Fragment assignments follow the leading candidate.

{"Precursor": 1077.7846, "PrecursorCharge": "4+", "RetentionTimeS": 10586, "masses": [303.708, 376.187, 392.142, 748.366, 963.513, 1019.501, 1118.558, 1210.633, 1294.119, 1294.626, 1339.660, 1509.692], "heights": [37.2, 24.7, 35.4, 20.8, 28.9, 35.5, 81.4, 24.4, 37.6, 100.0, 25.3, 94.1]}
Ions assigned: y8 963.513, y22++ 1294.119, b3 +DFL 376.187, b9 1019.501, b10 +V 1118.558, b13 +FED 1509.692, FED internal 392.142, y22++ M+1 1294.626
Peptide call: DFLDTGLKEVFEDVLPISNFTDTMELEFVGYELKEPK
Probability: 0.60
Alternative assignments: another sequence or form [0.40]

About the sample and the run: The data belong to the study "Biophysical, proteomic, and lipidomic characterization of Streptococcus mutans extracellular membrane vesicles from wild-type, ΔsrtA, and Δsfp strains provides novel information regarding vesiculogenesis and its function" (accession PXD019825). Taxonomy: Streptococcus mutans serotype C. The sample: material: cytoplasmic membrane; medium: Terleckyj defined medium; genotype: srtA deletion. Protein cleavage by trypsin. Source instrument: Q Exactive HF.